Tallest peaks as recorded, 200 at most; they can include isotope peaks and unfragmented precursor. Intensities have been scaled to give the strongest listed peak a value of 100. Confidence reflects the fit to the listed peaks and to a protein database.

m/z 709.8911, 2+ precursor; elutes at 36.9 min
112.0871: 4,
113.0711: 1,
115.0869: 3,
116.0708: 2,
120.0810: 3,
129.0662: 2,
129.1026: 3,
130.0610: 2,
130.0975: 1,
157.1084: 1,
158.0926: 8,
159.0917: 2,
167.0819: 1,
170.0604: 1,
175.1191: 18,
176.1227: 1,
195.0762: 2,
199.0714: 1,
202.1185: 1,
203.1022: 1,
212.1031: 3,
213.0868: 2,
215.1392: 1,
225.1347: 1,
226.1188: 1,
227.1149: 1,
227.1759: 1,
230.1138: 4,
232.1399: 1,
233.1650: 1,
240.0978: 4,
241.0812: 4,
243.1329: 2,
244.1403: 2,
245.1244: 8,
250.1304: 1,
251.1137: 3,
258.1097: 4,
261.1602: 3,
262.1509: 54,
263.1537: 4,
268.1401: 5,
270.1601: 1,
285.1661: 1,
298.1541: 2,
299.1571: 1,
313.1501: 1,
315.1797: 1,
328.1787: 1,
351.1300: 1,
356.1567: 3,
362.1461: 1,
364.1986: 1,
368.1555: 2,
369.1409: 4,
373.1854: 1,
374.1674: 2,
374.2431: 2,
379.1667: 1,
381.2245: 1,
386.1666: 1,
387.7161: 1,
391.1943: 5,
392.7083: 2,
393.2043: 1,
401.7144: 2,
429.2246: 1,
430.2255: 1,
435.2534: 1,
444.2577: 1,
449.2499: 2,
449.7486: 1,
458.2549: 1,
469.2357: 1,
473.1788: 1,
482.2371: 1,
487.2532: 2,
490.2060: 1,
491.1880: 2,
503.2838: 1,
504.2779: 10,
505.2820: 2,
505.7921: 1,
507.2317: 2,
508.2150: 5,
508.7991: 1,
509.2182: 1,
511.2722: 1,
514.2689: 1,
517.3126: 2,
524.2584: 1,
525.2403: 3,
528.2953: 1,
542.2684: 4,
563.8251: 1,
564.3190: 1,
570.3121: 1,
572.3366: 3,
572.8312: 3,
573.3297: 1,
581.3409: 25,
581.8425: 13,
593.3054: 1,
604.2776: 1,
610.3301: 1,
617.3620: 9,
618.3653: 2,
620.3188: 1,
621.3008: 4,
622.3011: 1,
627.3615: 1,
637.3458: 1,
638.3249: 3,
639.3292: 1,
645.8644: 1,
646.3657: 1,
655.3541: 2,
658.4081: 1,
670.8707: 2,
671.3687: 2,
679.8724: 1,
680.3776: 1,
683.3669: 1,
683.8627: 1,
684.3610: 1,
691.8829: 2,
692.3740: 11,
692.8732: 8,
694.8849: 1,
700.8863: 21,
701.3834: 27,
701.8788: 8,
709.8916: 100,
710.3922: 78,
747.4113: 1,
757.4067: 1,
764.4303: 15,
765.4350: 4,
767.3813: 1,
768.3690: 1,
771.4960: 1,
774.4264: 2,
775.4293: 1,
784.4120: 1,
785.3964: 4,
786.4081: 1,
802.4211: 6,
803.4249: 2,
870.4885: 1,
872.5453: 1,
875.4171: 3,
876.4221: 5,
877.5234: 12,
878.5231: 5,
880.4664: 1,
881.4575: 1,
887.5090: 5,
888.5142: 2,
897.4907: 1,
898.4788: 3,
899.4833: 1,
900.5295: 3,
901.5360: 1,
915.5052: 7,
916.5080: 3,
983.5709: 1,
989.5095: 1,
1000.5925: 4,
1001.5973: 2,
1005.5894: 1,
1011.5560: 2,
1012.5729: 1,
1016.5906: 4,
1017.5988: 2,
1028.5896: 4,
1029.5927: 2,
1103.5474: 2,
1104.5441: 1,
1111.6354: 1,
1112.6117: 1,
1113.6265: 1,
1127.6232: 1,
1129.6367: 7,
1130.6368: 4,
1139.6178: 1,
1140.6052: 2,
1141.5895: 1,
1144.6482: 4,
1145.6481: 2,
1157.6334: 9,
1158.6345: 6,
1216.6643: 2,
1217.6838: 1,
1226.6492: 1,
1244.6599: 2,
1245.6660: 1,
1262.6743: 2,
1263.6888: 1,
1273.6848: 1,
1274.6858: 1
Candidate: QEQRLFILESR
Conf.: 0.99
Formula: C62H103N19O19
Calculated monoisotopic mass: 1417.7678 Da
Mass error: -0.1 ppm
Cleavages seen: 10 of 10
Measured neutral mass: 1417.768 Da
Order not fixed by the main ion series: none
Matched peaks: 112.0871 is Imm-R-NH3 | 120.0810 is Imm-F | 157.1084 is y1-H2O+ | 158.0926 is y1-NH3+ | 175.1191 is y1+ | 176.1227 is y1+ isotope | 215.1392 is LE-CO internal | 227.1759 is IL internal | 230.1138 is a2+ | 233.1650 is LF-CO internal | 240.0978 is b2-H2O+ | 241.0812 is b2-NH3+ | 243.1329 is LE internal | 244.1403 is y2-H2O+ | 245.1244 is y2-NH3+ | 258.1097 is b2+ | 261.1602 is LF internal | 262.1509 is y2+ | 263.1537 is y2+ isotope | 285.1661 is QR internal | 328.1787 is b5++ | 368.1555 is b3-H2O+ | 369.1409 is b3-NH3+ | 373.1854 is y3-H2O+ | 374.1674 is y3-NH3+ | 374.2431 is LFI internal | 386.1666 is b3+ | 391.1943 is y3+ | 392.7083 is b6-H2O++ | 393.2043 is b6-NH3++ | 401.7144 is b6++ | 449.2499 is b7-H2O++ | 449.7486 is b7-H2O++ isotope | 458.2549 is b7++ | 487.2532 is y4-NH3+ | 503.2838 is FILE internal | 504.2779 is y4+ | 505.2820 is y4+ isotope | 505.7921 is b8-H2O++ | 508.7991 is y8-NH3++ | 517.3126 is y8++ | 524.2584 is b4-H2O+ | 525.2403 is b4-NH3+ | 542.2684 is b4+ | 570.3121 is b9-H2O++ | 572.3366 is y9-H2O++ | 572.8312 is y9-NH3++ | 573.3297 is y9-NH3++ isotope | 581.3409 is y9++ | 581.8425 is y9++ isotope | 617.3620 is y5+ | 618.3653 is y5+ isotope | 627.3615 is a5+ | 637.3458 is b5-H2O+ | 638.3249 is b5-NH3+ | 639.3292 is b5-NH3+ isotope | 645.8644 is y10++ | 646.3657 is y10++ isotope | 655.3541 is b5+ | 700.8863 is precursor-H2O++ | 701.3834 is precursor-NH3++ | 701.8788 is precursor-NH3++ isotope | 709.8916 is precursor++ | 710.3922 is precursor++ isotope | 747.4113 is y6-NH3+ | 764.4303 is y6+ | 765.4350 is y6+ isotope | 774.4264 is a6+ | 775.4293 is a6+ isotope | 784.4120 is b6-H2O+ | 785.3964 is b6-NH3+ | 802.4211 is b6+ | 803.4249 is b6+ isotope | 887.5090 is a7+ | 888.5142 is a7+ isotope | 897.4907 is b7-H2O+ | 898.4788 is b7-NH3+ | 899.4833 is b7-NH3+ isotope | 915.5052 is b7+ | 916.5080 is b7+ isotope | 1000.5925 is a8+ | 1001.5973 is a8+ isotope | 1011.5560 is b8-NH3+ | 1016.5906 is y8-NH3+ | 1017.5988 is y8-NH3+ isotope | 1028.5896 is b8+ | 1029.5927 is b8+ isotope | 1129.6367 is a9+ | 1130.6368 is a9+ isotope | 1139.6178 is b9-H2O+ | 1140.6052 is b9-NH3+ | 1144.6482 is y9-NH3+ | 1145.6481 is y9-NH3+ isotope | 1157.6334 is b9+ | 1158.6345 is b9+ isotope | 1216.6643 is a10+ | 1226.6492 is b10-H2O+ | 1244.6599 is b10+ | 1245.6660 is b10+ isotope | 1273.6848 is y10-NH3+ | 1274.6858 is y10-NH3+ isotope

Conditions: The sample: run type: standard. MS2 fragmentation method: HCD. These are synthetic peptides, not a digest.